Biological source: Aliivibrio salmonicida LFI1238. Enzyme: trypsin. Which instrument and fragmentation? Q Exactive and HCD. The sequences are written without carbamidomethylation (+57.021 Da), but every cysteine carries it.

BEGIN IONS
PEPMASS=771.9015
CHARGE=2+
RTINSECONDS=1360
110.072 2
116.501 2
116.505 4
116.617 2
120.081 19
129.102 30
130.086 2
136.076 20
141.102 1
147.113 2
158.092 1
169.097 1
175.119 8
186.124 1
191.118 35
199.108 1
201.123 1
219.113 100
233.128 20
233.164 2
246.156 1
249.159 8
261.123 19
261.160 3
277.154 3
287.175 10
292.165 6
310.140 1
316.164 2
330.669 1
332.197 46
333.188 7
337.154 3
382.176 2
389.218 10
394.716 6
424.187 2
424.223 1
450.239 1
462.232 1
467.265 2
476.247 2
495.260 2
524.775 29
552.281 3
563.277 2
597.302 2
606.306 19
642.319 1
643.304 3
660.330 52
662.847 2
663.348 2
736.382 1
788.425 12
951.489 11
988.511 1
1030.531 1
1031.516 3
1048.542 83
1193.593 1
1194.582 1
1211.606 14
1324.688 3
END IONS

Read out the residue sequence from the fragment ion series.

The neutral mass calculated from the precursor m/z 771.9015 and charge 2+ is 1541.788 Da.

From the C-terminus, the y series, with water plus one proton (19.018) as its origin:
y1 175.119: +156.101 = R
y2 246.156: +71.037 = A
y3 333.188: +87.032 = S
y4 462.232: +129.044 = E
y5 563.277: +101.045 = T
y6 660.330: +97.053 = P
y7 788.425: +128.095 = K
y8 951.489: +163.064 = Y
y9 1048.542: +97.053 = P
y10 1211.606: +163.064 = Y
y11 1324.688: +113.082 = L/I
Step from the final y ion to the whole peptide (MH+): 218.11 = a gap, perhaps A + F

Beginning at a proton (1.007), read the b ions from the N-terminus:
b2 219.113: +218.106 = a gap, perhaps A + F
b3 332.197: +113.084 = L/I
b4 495.260: +163.063 = Y

Result: <gap 218.106>LYPYKPTESAR, incomplete where a mass is shown. Any L could be I.

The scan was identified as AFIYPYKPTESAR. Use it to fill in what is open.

Gap 218.106 -> AF (218.106)
Total: 1541.788 Da calculated, 1541.788 Da from the precursor.

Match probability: 99%
Peaks accounted for: 219.11 [b2], 1048.54 [y9], 660.33 [y6], 332.20 [b3], 191.12 [a2], 524.78 [y9^2+], 233.13 [YP-28 internal], 136.08 [imm. Y], 120.08 [imm. F], 261.12 [YP internal], 606.31 [y10^2+], 1211.61 [y10], 788.43 [y7], 951.49 [y8], 389.22 [PYK internal], 175.12 [y1], 249.16 [IY-28 internal], 333.19 [y3], 394.72 [y7^2+], 292.17 [YK internal], 643.30 [y6-17], 552.28 [YPYK internal], 261.16 [FI internal], 1324.69 [y11], 277.15 [IY internal], 1031.52 [y9-17], 233.16 [FI-28 internal], 424.19 [YPY internal], 467.27 [a4], 563.28 [y5], 597.30 [b10-17^2+], 316.16 [y3-17], 663.35 [y11^2+ iso1], 476.25 [y8^2+], 495.26 [b4], 662.85 [y11^2+], 1193.59 [b10-17], 246.16 [y2], 330.67 [y6^2+], 462.23 [y4], 1194.58 [y10-17], 642.32 [y6-18], 736.38 [y12^2+], 424.22 [FIY internal], 158.09 [y1-17], 199.11 [PT internal], 1030.53 [y9-18]